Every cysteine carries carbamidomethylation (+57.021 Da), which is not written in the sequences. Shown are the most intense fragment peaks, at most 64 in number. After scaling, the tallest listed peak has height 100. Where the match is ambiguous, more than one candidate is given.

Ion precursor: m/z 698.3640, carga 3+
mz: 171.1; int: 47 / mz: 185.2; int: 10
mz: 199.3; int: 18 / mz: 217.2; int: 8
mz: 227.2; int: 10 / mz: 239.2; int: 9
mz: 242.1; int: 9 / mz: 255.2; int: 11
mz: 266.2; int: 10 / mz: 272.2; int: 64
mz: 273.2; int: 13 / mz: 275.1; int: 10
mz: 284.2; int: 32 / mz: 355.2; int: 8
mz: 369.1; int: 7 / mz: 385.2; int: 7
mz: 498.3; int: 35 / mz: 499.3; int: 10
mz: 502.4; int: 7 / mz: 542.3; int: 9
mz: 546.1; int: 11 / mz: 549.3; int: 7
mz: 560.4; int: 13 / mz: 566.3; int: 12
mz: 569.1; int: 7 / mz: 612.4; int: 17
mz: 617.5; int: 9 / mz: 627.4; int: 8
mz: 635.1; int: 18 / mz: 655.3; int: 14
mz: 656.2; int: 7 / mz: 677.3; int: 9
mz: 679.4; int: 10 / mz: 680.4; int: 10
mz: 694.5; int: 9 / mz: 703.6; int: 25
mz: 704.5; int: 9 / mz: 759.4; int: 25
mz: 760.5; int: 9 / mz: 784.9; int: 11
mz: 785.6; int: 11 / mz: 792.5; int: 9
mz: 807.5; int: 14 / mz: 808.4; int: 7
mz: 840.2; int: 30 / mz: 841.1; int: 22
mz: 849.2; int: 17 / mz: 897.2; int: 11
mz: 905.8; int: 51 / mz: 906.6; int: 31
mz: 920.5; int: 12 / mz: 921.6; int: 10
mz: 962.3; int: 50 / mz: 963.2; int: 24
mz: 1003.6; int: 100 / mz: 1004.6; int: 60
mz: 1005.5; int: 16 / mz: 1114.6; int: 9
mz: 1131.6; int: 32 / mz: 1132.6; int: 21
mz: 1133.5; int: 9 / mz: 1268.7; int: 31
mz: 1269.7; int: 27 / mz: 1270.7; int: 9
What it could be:
1) AVIIQYHHQPFFNPEPR [99%]
Precursor error: +2.8 ppm; Matched intensity: 64%; Organism: Trypanosoma brucei
Identified fragments:
mz,ion
171.1,b2+
255.2,y2-NH3+
266.2,b3-H2O+
272.2,y2+
284.2,b3+
498.3,y4+
499.3,y4+ 13C
502.4,y8++
546.1,b9++
566.3,y9++
612.4,y5+
635.1,y10++
694.5,y11-H2O++
703.6,y11++
759.4,y6+
760.5,y6+ 13C
784.9,y12++
807.5,b7-H2O+
849.2,y13++
905.8,y14++
962.3,y15++
1003.6,y8+
1004.6,y8+ 13C
1114.6,y9-NH3+
1131.6,y9+
1132.6,y9+ 13C
1268.7,y10+
1269.7,y10+ 13C

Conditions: Taxon: Trypanosoma brucei. Sample conditions: strain: procyclic form 29-13; material: mitochondrial extract; extract: streptavidin pulldown of biotinylated proteins; genotype: RESC6-TurboID, RESC14 RNAi. Proteolytic enzyme: trypsin. Tandem mass spectra were obtained on Orbitrap Fusion Lumos by means of HCD fragmentation. MS2 resolution: low (0.5 m/z tolerance).